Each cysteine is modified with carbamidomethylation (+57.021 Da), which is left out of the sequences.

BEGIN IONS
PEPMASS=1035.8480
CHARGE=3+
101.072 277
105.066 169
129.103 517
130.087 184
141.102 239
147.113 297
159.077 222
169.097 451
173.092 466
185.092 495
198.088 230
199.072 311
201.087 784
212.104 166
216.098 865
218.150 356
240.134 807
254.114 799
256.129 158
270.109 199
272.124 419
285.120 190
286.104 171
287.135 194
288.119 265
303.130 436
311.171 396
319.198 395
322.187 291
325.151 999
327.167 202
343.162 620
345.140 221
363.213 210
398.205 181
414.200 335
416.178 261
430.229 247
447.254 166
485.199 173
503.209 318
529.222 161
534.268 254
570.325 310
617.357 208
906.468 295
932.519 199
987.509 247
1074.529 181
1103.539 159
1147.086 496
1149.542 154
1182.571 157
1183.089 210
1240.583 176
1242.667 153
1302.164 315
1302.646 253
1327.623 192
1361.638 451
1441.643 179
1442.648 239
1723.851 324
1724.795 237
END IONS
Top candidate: AESQSPAAAPAATTKPHKPDQDAFNENLAK
How sure: probable, 90%
Formula: C133H209N39O47; Protein: Nuclear segregation protein (NCU05304, Q7S8Z6); Observed mass: 3104.522 Da
Fragment matches: 101.07 immonium Q, 129.10 y1-18, 130.09 y1-17, 147.11 y1, 173.09 a2, 201.09 b2, 218.15 y2, 240.13 int PAA, 256.13 int SPA, 270.11 b3-18, 285.12 int SQS-18, 288.12 b3, 303.13 int SQS, 311.17 int PAAA, 327.17 int SPAA, 345.14 int ESQ, 363.21 int KPH, 416.18 b4, 485.20 b5-18, 503.21 b5, 570.33 int PAATTK, 906.47 y8, 1147.09 y21^2, 1302.16 y25^2, 1361.64 y12, 1723.85 y15

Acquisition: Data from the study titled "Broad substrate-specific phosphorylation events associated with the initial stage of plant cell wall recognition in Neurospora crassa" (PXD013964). organism=Neurospora crassa. Recorded for this sample: strain: FGSC 2489; genotype: wild type; medium: Vogel's salts, pre-grown on 2% sucrose; treatment: D-galacturonic acid + L-rhamnose; dose: 1 mM each; time: 2 minute. Cleavage enzyme: trypsin. The data come from Q Exactive.